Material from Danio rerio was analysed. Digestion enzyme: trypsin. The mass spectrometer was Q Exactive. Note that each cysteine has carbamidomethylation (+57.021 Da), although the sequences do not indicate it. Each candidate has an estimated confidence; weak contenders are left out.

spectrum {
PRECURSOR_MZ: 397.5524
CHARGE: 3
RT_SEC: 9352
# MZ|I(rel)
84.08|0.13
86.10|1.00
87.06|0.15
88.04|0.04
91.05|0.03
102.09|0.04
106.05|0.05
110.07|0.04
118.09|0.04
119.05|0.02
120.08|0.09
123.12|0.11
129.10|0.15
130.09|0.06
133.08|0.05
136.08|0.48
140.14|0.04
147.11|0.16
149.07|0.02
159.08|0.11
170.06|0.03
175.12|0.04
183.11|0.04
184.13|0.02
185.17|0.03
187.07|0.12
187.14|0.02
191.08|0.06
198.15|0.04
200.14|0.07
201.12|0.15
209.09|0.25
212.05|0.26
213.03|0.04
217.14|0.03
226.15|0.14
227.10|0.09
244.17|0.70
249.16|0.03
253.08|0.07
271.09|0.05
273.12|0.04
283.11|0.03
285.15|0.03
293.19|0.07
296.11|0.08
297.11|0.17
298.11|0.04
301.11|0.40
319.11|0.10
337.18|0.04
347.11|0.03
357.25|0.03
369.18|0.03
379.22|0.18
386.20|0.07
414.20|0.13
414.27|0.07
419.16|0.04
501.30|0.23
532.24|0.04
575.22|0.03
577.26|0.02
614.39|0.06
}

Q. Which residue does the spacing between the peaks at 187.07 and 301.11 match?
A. gap=114.04; residue=asparagine (N); residue mass=114.04

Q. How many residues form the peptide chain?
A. Length: 11 residues.

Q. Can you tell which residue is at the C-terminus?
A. K = lysine.

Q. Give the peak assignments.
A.
m/z 147.11: y1
m/z 244.17: y2
m/z 357.25: y3
m/z 414.27: y4
m/z 501.30: y5
m/z 614.39: y6
m/z 187.07: b2
m/z 301.11: b3
m/z 414.20: b4
m/z 577.26: b5
m/z 129.10: y1-H2O
m/z 130.09: y1-NH3
m/z 226.15: y2-H2O
m/z 283.11: b3-H2O
m/z 88.04: a1
m/z 159.08: a2
m/z 273.12: a3
m/z 386.20: a4
m/z 183.11: internal IS-H2O
m/z 201.12: internal IS
m/z 84.08: imm K-NH3
m/z 86.10: imm L/I
m/z 87.06: imm N
m/z 136.08: imm Y

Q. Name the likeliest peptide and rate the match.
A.
1. DANLYISGLPK: 0.99

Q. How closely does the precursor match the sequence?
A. Expected m/z 397.5520; deviation +0.9 ppm.

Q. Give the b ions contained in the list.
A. b2, b3, b4 and b5.

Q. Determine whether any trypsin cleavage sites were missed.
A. It has none.

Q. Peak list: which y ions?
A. y1, y2, y3, y4, y5 and y6.